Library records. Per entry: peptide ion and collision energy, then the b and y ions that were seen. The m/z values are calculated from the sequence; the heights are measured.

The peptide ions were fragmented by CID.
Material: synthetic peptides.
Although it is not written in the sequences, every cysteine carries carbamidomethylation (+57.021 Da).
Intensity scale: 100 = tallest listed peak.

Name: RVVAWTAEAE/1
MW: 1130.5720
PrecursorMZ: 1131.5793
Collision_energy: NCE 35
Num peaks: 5
612.362 5 b(5)
713.409 3 b(6)
784.446 12 b(7)
913.489 100 b(8)
984.526 31 b(9)

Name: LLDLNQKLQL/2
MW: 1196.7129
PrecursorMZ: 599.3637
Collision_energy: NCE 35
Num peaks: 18
260.160 12 y(2)
342.202 3 b(3)
373.245 5 y(3)
413.245 3 b(7)++
455.286 1 b(4)
469.787 20 b(8)++
486.280 5 y(8)++
501.340 12 y(4)
533.816 100 b(9)++
542.822 8 y(9)++
569.329 10 b(5)
629.398 13 y(5)
697.388 18 b(6)
743.441 3 y(6)
825.483 13 b(7)
938.567 41 b(8)
971.552 7 y(8)
1066.625 5 b(9)

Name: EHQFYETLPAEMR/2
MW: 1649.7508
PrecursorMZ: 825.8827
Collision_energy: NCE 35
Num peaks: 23
267.109 5 b(2)
306.159 8 y(2)
395.167 10 b(3)
435.202 2 y(3)
506.239 2 y(4)
524.740 18 b(8)++
542.236 6 b(4)
555.268 12 y(9)++
603.292 100 y(5)
705.299 14 b(5)
716.376 20 y(6)
761.361 6 y(12)++
817.424 63 y(7)
834.342 8 b(6)
935.389 6 b(7)
946.466 36 y(8)
1048.473 38 b(8)
1109.530 35 y(9)
1145.526 4 b(9)
1256.598 32 y(10)
1345.606 5 b(11)
1384.657 29 y(11)
1476.646 4 b(12)

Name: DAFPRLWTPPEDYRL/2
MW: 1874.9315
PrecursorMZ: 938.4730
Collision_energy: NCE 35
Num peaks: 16
451.266 56 y(3)
566.293 4 y(4)
587.294 2 b(5)
771.907 4 y(12)++
792.389 1 y(6)
845.441 2 y(13)++
872.926 12 b(14)++
880.960 100 y(14)++
886.457 3 b(7)
889.441 12 y(7)
987.505 8 b(8)
990.489 4 y(8)
1176.568 4 y(9)
1289.652 4 y(10)
1310.653 24 b(11)
1425.680 72 b(12)

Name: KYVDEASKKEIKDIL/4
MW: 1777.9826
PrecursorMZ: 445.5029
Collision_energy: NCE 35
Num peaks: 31
132.102 5 y(1)
245.186 4 y(2)
292.166 1 b(2)
358.557 3 y(9)+++
382.236 53 y(10)+++
391.234 4 b(3)
393.540 1 b(10)+++
397.190 2 b(7)++
425.250 45 y(11)+++
429.768 65 y(7)++
431.235 2 b(11)+++
461.237 1 b(8)++
463.593 3 y(12)+++
473.933 3 b(12)+++
488.308 4 y(4)
496.615 10 y(13)+++
506.261 30 b(4)
512.275 7 b(13)+++
525.285 5 b(9)++
537.332 41 y(9)++
549.970 100 b(14)+++
550.970 89 y(14)+++
572.850 20 y(10)++
601.392 5 y(5)
635.304 12 b(5)
637.372 4 y(11)++
646.348 2 b(11)++
694.885 9 y(12)++
710.396 4 b(12)++
744.419 2 y(13)++
767.909 2 b(13)++

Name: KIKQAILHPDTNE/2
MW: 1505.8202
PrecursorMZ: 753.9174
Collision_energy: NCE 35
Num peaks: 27
242.186 2 b(2)
262.103 1 y(2)
363.151 5 y(3)
370.281 4 b(3)
466.806 2 b(8)++
478.178 2 y(4)
498.340 2 b(4)
515.332 1 b(9)++
569.377 4 b(5)
572.846 14 b(10)++
575.231 76 y(5)
623.369 7 b(11)++
633.328 15 y(11)++
680.391 32 b(12)++
682.461 15 b(6)
689.870 13 y(12)++
712.290 25 y(6)
795.545 31 b(7)
825.374 15 y(7)
932.604 100 b(8)
938.458 8 y(8)
1009.495 11 y(9)
1029.657 2 b(9)
1137.553 7 y(10)
1144.684 10 b(10)
1265.648 7 y(11)
1378.733 3 y(12)

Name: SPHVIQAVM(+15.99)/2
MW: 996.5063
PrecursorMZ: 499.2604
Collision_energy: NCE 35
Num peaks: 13
166.053 36 y(1)
265.122 14 y(2)
336.159 12 y(3)
367.203 2 b(7)++
407.218 3 y(7)++
416.737 9 b(8)++
421.219 4 b(4)
464.217 13 y(4)
534.303 13 b(5)
577.301 3 y(5)
662.362 15 b(6)
733.399 19 b(7)
832.468 100 b(8)

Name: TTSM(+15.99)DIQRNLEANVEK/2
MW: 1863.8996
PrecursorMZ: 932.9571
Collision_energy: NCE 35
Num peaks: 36
276.155 11 y(2)
375.224 19 y(3)
437.170 4 b(4)
489.267 37 y(4)
532.245 7 b(9)++
552.197 11 b(5)
560.304 89 y(5)
588.788 7 b(10)++
600.820 7 y(10)++
653.309 11 b(11)++
657.362 63 y(11)++
665.281 4 b(6)
688.827 11 b(12)++
689.346 48 y(6)
714.876 11 y(12)++
745.849 26 b(13)++
788.393 11 y(13)++
793.340 4 b(7)
795.383 52 b(14)++
802.430 22 y(7)
831.909 30 y(14)++
859.904 15 b(15)++
882.433 4 y(15)++
916.473 67 y(8)
949.441 15 b(8)
1063.484 15 b(9)
1072.575 19 y(9)
1176.568 44 b(10)
1200.633 11 y(10)
1305.610 100 b(11)
1313.717 37 y(11)
1376.647 44 b(12)
1428.744 11 y(12)
1490.690 19 b(13)
1589.759 56 b(14)
1718.801 19 b(15)

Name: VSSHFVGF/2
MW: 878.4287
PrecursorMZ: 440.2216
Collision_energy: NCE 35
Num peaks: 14
166.086 60 y(1)
187.108 19 b(2)
223.108 70 y(2)
322.176 5 y(3)
329.171 2 b(6)++
357.682 6 b(7)++
390.687 4 y(7)++
411.199 5 b(4)
469.245 4 y(4)
558.267 12 b(5)
657.336 100 b(6)
693.336 30 y(6)
714.357 52 b(7)
780.367 21 y(7)

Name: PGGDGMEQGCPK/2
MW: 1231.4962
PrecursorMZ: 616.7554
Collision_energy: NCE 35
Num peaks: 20
212.103 6 b(3)
244.166 24 y(2)
327.130 65 b(4)
384.151 4 b(5)
404.196 9 y(3)
461.218 33 y(4)
515.192 8 b(6)
539.718 3 y(10)++
568.229 7 y(11)++
589.276 32 y(5)
644.234 16 b(7)
718.319 45 y(6)
772.293 12 b(8)
829.315 4 b(9)
849.359 13 y(7)
906.381 100 y(8)
989.345 27 b(10)
1021.408 11 y(9)
1078.429 27 y(10)
1135.451 36 y(11)

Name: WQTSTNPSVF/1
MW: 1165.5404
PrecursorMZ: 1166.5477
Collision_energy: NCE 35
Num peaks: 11
416.193 3 b(3)
449.239 10 y(4)
563.282 8 y(5)
604.273 2 b(5)
664.330 6 y(6)
718.315 26 b(6)
751.362 4 y(7)
815.368 4 b(7)
852.410 15 y(8)
902.400 8 b(8)
1001.469 100 b(9)

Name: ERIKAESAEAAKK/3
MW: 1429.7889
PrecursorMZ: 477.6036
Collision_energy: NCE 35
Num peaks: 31
147.113 8 y(1)
200.121 2 b(3)++
264.169 2 b(4)++
275.208 1 y(2)
286.151 2 b(2)
299.687 3 b(5)++
346.245 5 y(3)
352.701 4 y(7)++
364.208 6 b(6)++
399.235 12 b(3)
407.725 5 b(7)++
417.282 12 y(4)
443.243 7 b(8)++
452.740 9 y(9)++
507.764 5 b(9)++
516.788 5 y(10)++
527.330 8 b(4)
543.283 11 b(10)++
546.325 14 y(5)
573.330 4 y(11)++
578.801 27 b(11)++
598.367 5 b(5)
617.362 8 y(6)
642.849 100 b(12)++
704.394 10 y(7)
727.410 5 b(6)
833.436 1 y(8)
885.479 2 b(8)
1014.521 2 b(9)
1085.559 2 b(10)
1156.596 6 b(11)

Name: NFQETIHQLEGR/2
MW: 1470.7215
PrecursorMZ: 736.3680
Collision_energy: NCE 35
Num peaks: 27
232.140 23 y(2)
262.119 6 b(2)
361.183 21 y(3)
370.196 4 y(6)++
390.177 25 b(3)
426.738 2 y(7)++
474.267 50 y(4)
477.262 4 y(8)++
499.738 6 b(8)++
519.220 23 b(4)
541.783 4 y(9)++
556.280 4 b(9)++
602.326 100 y(5)
605.812 40 y(10)++
620.267 17 b(5)
649.312 6 b(11)++
679.347 42 y(11)++
739.385 8 y(6)
852.469 65 y(7)
870.410 48 b(7)
953.516 98 y(8)
998.469 35 b(8)
1082.559 81 y(9)
1111.553 27 b(9)
1210.617 35 y(10)
1240.596 65 b(10)
1297.617 4 b(11)

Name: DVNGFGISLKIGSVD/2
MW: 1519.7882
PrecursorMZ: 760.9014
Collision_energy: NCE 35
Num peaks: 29
233.113 6 y(2)
320.145 4 y(3)
329.146 4 b(3)
377.167 6 y(4)
386.167 6 b(4)
490.251 27 y(5)
516.280 10 b(10)++
533.235 21 b(5)
568.322 6 y(11)++
590.257 10 b(6)
596.832 4 y(12)++
601.332 12 b(12)++
618.346 56 y(6)
644.848 29 b(13)++
653.854 29 y(13)++
694.383 90 b(14)++
703.341 65 b(7)
731.430 52 y(7)
790.373 12 b(8)
818.462 100 y(8)
903.457 21 b(9)
931.546 21 y(9)
988.567 60 y(10)
1031.552 21 b(10)
1135.636 17 y(11)
1144.636 25 b(11)
1192.657 8 y(12)
1201.658 15 b(12)
1288.690 15 b(13)